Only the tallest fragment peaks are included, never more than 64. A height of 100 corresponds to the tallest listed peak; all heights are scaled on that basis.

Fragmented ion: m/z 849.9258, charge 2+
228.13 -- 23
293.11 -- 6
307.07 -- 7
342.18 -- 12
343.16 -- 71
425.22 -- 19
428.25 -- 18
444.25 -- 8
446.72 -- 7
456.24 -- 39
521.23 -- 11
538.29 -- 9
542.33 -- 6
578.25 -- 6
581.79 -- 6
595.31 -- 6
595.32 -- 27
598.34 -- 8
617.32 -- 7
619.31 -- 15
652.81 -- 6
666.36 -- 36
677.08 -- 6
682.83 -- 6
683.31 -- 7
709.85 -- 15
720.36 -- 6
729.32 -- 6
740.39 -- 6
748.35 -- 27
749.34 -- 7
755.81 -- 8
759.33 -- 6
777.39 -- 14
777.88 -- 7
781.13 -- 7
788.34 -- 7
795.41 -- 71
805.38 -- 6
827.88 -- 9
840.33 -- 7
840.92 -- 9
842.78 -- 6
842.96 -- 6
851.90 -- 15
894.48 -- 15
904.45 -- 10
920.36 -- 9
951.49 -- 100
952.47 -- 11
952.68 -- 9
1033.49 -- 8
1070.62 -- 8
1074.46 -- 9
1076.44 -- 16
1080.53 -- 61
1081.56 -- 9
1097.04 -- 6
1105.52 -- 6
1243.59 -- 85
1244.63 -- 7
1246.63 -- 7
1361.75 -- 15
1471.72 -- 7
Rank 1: NLDIYEGVEAGLYSR - firm, 99%
Modified residues: none; Precursor mass error: +6.5 ppm; Backbone bonds with an ion: 11 of 14; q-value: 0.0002; Protein: Gamma-glutamylcyclotransferase AIG2-like domain-containing protein (NEF87_001108, A0ABY6HNE1); Location: 70-84; Organism: Candidatus Lokiarchaeum; Measured neutral mass: 1697.837 Da
Peak assignments:
y3+: 425.22
y4+: 538.29
y5+: 595.32
y6+: 666.36
y7+: 795.41
y8+: 894.48
y9+: 951.49
y10+: 1080.53
y11+: 1243.59
y13+: 1471.72
b2+: 228.13
b3+: 343.16
b4+: 456.24
b5+: 619.31
b6+: 748.35
b7+: 805.38
b8+: 904.45
b9+: 1033.49
y7-H2O+: 777.39
b7-NH3+: 788.34
a4+: 428.25
a6+: 720.36
p-H2O++: 840.92
internal DIYE: 521.23

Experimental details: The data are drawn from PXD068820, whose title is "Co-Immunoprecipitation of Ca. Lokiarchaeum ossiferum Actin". Origin (species): Candidatus Lokiarchaeum ossiferum. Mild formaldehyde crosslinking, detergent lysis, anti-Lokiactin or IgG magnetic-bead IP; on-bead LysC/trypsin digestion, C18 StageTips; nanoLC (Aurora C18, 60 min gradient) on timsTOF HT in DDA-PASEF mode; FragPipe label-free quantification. The sample: material: formaldehyde-crosslinked cell lysate; treatment: IgG beads (control); extract: immunoprecipitation, on-bead digest. Proteolysis: trypsin. The mass spectrometer was timsTOF HT.